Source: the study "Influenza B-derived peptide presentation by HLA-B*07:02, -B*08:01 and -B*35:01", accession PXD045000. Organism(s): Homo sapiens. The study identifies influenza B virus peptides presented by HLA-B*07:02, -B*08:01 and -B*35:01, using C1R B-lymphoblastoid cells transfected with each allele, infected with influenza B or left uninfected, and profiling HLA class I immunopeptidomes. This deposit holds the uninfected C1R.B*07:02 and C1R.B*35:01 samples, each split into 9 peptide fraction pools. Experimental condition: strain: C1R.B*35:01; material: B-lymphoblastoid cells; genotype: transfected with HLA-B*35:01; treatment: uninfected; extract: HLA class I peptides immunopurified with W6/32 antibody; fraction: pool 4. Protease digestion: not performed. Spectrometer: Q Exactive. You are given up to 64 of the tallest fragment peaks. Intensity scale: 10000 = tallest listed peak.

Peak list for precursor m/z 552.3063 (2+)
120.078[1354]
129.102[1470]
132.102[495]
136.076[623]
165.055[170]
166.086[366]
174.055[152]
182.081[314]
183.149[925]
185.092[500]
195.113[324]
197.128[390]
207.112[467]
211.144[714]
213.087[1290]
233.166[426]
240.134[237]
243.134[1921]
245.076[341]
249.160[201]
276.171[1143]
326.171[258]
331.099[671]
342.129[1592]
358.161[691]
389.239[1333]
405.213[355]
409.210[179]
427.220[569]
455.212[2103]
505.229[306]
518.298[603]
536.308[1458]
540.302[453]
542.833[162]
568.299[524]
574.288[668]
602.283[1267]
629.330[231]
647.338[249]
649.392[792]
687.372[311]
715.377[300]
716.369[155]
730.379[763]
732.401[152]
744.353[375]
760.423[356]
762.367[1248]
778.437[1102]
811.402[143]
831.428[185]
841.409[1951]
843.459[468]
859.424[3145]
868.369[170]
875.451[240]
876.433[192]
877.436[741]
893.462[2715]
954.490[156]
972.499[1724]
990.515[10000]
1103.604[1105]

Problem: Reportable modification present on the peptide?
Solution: The answer is no.

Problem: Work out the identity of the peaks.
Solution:
132.102 → y1
183.149 → a2
185.092 → int PD-CO
211.144 → b2
213.087 → int PD
243.134 → y2-H2O
245.076 → int DE
276.171 → int FK
326.171 → b3
342.129 → int PDE
358.161 → int DEI
389.239 → y3
405.213 → int FKE
427.220 → a4
455.212 → b4
505.229 → int DEIF
518.298 → y4-H2O
536.308 → y4
540.302 → a5
568.299 → b5
602.283 → int PDEIF
649.392 → y5
730.379 → int PDEIFK
760.423 → y6-H2O
778.437 → y6
843.459 → b7
875.451 → y7-H2O
876.433 → y7-NH3
893.462 → y7
954.490 → b8-H2O
972.499 → b8
990.515 → y8
1103.604 → precursor

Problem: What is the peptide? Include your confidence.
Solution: LPDEIFKEL
Estimated probability: 99%
Runners-up: -